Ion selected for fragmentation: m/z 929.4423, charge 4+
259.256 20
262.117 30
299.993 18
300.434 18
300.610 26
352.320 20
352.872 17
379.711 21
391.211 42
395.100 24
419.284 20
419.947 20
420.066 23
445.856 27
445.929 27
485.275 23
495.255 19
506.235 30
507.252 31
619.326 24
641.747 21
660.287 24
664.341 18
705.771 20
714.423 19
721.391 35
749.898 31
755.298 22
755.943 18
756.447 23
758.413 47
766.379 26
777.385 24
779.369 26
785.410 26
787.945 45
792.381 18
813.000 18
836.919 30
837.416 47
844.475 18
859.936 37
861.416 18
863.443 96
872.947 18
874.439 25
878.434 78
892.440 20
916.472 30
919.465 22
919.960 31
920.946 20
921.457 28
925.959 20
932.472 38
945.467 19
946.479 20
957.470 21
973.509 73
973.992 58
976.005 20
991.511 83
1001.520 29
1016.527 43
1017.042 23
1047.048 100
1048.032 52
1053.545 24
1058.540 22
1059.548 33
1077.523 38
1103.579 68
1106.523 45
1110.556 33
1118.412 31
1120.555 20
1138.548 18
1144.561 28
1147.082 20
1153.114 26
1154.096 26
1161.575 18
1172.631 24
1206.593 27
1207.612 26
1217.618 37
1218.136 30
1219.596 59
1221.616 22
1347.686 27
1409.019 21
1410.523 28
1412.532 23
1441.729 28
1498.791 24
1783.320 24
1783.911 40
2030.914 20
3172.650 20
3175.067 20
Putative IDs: {"SKDEEADNDNYEVLFNLEELKLDQPFIDCIR": "near certain, 99%"}
Elemental formula: C162H248N40O58S
Calculated monoisotopic mass: 3713.7407 Da
Mass error: -0.2 ppm
Bond coverage: 18 of 30
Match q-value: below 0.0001
Measured neutral mass: 3713.740 Da
Matched peaks:
y3: 391.211
y4: 506.235
y5: 619.326
y6: 766.379
y7: 863.443
y8: 991.511
y9: 1106.523
y10: 1219.596
y11: 1347.686
y14(2+): 859.936
y15(2+): 916.472
y16(2+): 973.509
y17(2+): 1047.048
y18(2+): 1103.579
y19(2+): 1153.114
y20(2+): 1217.618
b6: 660.287
b10: 1118.412
b12: 1410.523
b12(2+): 705.771
b13(2+): 755.298

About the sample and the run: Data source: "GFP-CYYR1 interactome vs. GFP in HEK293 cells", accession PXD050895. Taxon: Homo sapiens. The sample was digested using trypsin. The spectra come from Q Exactive HF-X, and fragmentation was by HCD.